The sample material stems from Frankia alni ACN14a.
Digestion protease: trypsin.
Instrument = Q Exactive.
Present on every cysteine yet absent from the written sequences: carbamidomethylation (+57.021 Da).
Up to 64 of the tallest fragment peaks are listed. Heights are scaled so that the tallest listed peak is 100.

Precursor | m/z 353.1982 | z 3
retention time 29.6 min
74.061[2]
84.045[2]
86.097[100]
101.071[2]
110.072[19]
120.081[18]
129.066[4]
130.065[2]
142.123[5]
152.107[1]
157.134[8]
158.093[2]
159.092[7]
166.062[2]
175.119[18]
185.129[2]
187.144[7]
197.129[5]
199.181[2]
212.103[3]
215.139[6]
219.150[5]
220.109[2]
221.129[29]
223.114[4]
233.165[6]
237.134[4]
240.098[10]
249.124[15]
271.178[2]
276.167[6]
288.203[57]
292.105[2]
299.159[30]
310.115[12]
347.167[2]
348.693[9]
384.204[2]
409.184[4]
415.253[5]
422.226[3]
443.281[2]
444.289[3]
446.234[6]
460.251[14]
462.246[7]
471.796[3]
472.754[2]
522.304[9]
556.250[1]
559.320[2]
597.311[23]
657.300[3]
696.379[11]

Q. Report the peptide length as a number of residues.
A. Residues: 9.

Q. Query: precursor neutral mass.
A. 1056.573 Da, from (m/z − 1.00728) × 3.

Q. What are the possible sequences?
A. {"ITFVHGDIR": "99%"}

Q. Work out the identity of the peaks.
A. 74.061: imm T, 86.097: imm L/I, 110.072: imm H, 120.081: imm F, 158.093: y1-17, 175.119: y1, 187.144: a2, 197.129: b2-18, 215.139: b2, 221.129: TF-28 internal, 237.134: VH internal, 249.124: TF internal, 271.178: y2-17, 288.203: y2, 299.159: y5^2, 310.115: HGD internal, 348.693: y6^2, 384.204: FVH internal, 409.184: VHGD internal, 422.226: y7^2, 460.251: y4, 472.754: y8^2, 597.311: y5, 696.379: y6

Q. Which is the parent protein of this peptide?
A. dTDP-glucose 4,6-dehydratase (strE, Q0RH42), residues 52 to 60.